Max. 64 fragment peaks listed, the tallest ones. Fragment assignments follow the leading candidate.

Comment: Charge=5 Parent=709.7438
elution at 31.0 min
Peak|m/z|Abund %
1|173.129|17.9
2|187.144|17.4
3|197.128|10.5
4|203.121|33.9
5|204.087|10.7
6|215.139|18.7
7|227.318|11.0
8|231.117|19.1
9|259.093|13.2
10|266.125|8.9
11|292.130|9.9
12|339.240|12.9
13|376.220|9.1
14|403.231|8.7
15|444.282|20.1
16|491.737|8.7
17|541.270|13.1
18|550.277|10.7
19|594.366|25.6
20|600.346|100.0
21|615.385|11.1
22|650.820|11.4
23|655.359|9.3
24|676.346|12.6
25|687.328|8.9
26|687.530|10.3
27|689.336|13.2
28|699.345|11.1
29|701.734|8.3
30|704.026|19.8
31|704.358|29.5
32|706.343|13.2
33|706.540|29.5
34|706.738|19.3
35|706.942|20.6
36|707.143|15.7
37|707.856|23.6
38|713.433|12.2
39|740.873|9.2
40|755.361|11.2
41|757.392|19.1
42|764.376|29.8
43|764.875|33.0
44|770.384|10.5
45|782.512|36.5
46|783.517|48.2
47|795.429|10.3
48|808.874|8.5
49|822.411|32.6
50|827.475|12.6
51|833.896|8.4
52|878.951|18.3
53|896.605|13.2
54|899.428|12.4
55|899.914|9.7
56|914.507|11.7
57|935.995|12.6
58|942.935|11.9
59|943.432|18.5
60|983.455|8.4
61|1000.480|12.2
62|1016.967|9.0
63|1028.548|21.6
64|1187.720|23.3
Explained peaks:
ion	m/z
y3 +TQK	376.220
y5 +HY	676.346
y11²⁺	689.336
y15²⁺	899.428
y16²⁺ +S	942.935
b2 +LT	215.139
b12²⁺	707.856
b13²⁺ +V	757.392
b2-H2O	197.128
b12-NH3²⁺	699.345
b14-NH3²⁺	822.411
a2	187.144
parent-NH3⁵⁺	706.343
parent-NH3⁵⁺ isotope	706.540
parent-NH3⁵⁺ 2nd isotope	706.738
parent-NH3⁵⁺ 3rd isotope	706.942
y16²⁺ isotope	943.432
Peptide call: LTVDKSRWQEGNVFSCSVMHEALHNHYTQK
Assignment confidence: 90%
Modifications: none | Elemental formula: C154H234N46O47S2 | Intensity explained: 26% | Bond coverage: 8 of 29 | Precursor neutral mass: 3543.683 Da

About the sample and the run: Conditions of this sample: material: plasma. enzyme=trypsin. The method of fragmentation was HCD.